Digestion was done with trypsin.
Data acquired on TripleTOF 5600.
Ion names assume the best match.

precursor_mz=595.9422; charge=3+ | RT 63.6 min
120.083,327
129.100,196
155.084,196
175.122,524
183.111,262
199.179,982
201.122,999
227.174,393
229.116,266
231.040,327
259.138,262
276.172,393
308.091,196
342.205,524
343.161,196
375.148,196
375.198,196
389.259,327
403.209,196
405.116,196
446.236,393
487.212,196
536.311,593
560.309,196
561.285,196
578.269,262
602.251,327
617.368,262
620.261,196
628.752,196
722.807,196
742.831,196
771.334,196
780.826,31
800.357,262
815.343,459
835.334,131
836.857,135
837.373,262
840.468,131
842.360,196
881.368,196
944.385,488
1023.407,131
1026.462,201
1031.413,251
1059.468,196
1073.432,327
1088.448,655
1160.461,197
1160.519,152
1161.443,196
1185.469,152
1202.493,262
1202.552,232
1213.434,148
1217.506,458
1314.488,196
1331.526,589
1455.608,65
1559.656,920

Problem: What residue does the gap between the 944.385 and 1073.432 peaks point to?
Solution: Observed difference: 129.047. Matching residue: glutamate (E). Residue mass: 129.043.

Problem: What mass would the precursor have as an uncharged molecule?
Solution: 1784.805 Da, where the mass equals 3 times (m/z − 1.00728).

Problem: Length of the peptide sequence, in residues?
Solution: Residues: 13.

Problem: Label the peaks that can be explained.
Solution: 175.122 = y1, 536.311 = y4, 944.385 = y5, 1073.432 = y6, 1160.461 = y7, 1217.506 = y8, 1331.526 = y9, 722.807 = y10^2+, 1559.656 = y11, 836.857 = y12^2+, 227.174 = b2, 342.205 = b3, 259.138 = y2-17, 1314.488 = y9-17, 771.334 = y11-18^2+, 199.179 = a2, 201.122 = ID-28 internal, 229.116 = ID internal, 343.161 = DIN internal, 120.083 = immonium F

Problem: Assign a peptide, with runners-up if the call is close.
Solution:
  IIDINGSEC[Glutathione]FLTR: 0.90

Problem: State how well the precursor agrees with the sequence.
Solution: With a calculated m/z of 595.9430, the error comes to -1.4 ppm.